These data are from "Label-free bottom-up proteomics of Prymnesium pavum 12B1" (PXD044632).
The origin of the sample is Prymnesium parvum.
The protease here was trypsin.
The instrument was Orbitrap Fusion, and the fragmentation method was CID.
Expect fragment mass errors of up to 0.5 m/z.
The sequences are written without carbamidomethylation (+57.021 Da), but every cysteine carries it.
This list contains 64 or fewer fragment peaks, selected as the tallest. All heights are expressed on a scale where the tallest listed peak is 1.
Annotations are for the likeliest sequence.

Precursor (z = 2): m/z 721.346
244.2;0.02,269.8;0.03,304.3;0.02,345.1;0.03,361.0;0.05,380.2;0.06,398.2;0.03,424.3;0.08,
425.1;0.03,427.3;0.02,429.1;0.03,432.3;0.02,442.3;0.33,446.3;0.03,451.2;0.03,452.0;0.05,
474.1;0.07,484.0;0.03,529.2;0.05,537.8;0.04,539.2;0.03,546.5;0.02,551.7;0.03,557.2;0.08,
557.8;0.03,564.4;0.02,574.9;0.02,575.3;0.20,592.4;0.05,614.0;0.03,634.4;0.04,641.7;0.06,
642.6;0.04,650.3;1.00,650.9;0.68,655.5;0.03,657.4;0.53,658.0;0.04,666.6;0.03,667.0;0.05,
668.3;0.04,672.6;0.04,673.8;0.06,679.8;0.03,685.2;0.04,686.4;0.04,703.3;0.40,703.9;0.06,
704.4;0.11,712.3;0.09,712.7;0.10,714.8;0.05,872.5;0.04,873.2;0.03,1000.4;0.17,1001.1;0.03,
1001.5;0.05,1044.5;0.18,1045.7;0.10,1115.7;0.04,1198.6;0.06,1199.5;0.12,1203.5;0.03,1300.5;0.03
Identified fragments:
y2 244.2
y3 345.1
y4 442.3
y10 1044.5
y13++ 650.3
b5 398.2
b11 1000.4
b13 1198.6
y4-H2O 424.3
b5-H2O 380.2
a6 427.3
parent-H2O++ 712.7
y10 13C 1045.7
Suggested sequence: AAPSAGDNSTQPTPK, 0.98
Formula: C59H96N18O24
From protein: ubiquitinyl hydrolase 1 (AB1Y20_014561, A0AB34IED0)
Location: 219-233
Organism: Prymnesium parvum
Neutral mass: 1440.677 Da